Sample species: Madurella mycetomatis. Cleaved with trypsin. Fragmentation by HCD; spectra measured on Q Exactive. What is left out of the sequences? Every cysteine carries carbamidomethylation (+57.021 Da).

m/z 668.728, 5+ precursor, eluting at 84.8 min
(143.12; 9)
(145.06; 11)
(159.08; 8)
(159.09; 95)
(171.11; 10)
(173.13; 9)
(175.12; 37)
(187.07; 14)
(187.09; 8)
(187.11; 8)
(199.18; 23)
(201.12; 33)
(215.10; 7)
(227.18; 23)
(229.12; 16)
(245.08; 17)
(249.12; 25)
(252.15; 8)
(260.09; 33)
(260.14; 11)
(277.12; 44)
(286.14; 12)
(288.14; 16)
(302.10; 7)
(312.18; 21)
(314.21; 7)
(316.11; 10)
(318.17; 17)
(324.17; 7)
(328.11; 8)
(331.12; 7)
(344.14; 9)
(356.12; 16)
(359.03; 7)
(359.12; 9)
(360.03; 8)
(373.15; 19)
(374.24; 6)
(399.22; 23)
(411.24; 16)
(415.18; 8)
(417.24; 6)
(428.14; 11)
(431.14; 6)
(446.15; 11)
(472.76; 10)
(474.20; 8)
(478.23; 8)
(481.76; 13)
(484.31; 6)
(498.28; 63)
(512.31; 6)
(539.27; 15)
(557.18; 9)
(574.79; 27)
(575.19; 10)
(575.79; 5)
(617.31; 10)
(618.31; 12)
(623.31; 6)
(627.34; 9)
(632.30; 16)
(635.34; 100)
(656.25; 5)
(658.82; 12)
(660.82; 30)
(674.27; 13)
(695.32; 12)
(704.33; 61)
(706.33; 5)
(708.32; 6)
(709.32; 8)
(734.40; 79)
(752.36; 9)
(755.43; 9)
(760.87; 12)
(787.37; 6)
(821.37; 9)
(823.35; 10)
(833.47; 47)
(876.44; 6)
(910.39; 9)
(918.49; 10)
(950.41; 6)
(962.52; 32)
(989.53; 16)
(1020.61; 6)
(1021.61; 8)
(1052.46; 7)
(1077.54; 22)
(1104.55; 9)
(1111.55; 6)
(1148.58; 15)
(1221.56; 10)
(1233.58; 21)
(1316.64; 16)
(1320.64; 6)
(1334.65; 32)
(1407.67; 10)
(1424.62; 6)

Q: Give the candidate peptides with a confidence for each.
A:
1. LGIDLDKYADETWADLLSGDADEVVHSVHR: secure

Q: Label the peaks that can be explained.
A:
143.12 → a2
145.06 → int(SG)
159.08 → int(AD-CO)
159.09 → W immonium
171.11 → b2
173.13 → int(LS-CO)
175.12 → y1
187.07 → int(AD)
187.11 → int(SV)
199.18 → int(LL-CO)
201.12 → int(LS)
227.18 → int(LL)
229.12 → int(ID)
245.08 → int(DE)
260.09 → int(SGD)
260.14 → int(TW-CO)
286.14 → int(GID)
288.14 → int(TW)
302.10 → int(DAD)
312.18 → y2
314.21 → int(LLS)
316.11 → int(ADE)
318.17 → y5 2+
324.17 → int(VHS)
331.12 → int(SGDA)
344.14 → int(DLD)
359.12 → int(GDAD)
373.15 → int(WAD)
399.22 → b4
411.24 → y3
415.18 → int(ADEV)
417.24 → y7 2+
431.14 → int(DADE)
472.76 → y8-H2O 2+
474.20 → int(TWAD)
478.23 → int(DKYA)
481.76 → y8 2+
484.31 → a5
498.28 → y4
512.31 → b5
539.27 → y9 2+
574.79 → y10 2+
618.31 → y5-NH3
627.34 → b6
632.30 → y11 2+
635.34 → y5
658.82 → b12-H2O 2+
660.82 → y12 2+
695.32 → y13-H2O 2+
704.33 → y13 2+
734.40 → y6
755.43 → b7
833.47 → y7
918.49 → b8
962.52 → y8
989.53 → b9
1077.54 → y9
1104.55 → b10
1148.58 → y10
1316.64 → b12-H2O
1320.64 → y12
1334.65 → b12
1407.67 → y13

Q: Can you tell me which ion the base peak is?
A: The ion observed at m/z 635.34 is y5. It represents the last 5 residues (HSVHR), charge 1+.